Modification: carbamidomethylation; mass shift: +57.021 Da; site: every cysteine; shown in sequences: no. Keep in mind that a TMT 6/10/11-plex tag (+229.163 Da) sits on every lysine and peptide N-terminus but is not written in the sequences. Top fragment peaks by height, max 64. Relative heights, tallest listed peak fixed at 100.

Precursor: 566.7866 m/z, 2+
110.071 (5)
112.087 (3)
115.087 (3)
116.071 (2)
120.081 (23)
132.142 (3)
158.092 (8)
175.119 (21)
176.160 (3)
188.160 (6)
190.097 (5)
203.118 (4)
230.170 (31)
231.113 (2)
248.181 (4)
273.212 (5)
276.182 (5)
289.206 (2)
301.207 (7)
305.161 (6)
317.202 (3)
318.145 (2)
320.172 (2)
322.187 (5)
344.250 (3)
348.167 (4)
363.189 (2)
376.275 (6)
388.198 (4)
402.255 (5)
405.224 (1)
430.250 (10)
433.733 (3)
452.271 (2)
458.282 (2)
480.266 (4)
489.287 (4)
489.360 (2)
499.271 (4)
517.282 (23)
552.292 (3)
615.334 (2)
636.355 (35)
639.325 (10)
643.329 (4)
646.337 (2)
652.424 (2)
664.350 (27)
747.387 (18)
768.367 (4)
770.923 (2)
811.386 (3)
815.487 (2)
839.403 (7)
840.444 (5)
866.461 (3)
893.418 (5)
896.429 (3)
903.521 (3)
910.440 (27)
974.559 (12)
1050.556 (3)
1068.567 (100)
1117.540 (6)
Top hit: AESFM[+15.9949]FR (99%)
Modified residues: oxidation on M5; Matched intensity: 49%; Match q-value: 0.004; Source protein: S-methyl-5'-thioadenosine phosphorylase (MTAP, Q13126); Location: 181-187; Organism: Homo sapiens; Measured neutral mass: 1131.559 Da
Peaks accounted for:
636.355,a4
230.170,whole tag
664.350,b4
517.282,b3
120.081,Imm-F
175.119,y1
747.387,b5-CH4SO
430.250,b2
639.325,y5-CH4SO
158.092,y1-NH3
301.207,b1
305.161,y2-NH3
402.255,a2
322.187,y2
273.212,a1
768.367,y6-CH4SO
489.287,a3
499.271,b3-H2O
112.087,Imm-R-NH3
552.292,y4-CH4SO
811.386,b5
646.337,b4-H2O
405.224,y3-CH4SO

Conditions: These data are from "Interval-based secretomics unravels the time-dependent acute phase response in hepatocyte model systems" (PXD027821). The sample under study is from Homo sapiens. The sample: material: secretome (cell culture supernatant). Protease for the digest: trypsin. The measurements were made on Q Exactive.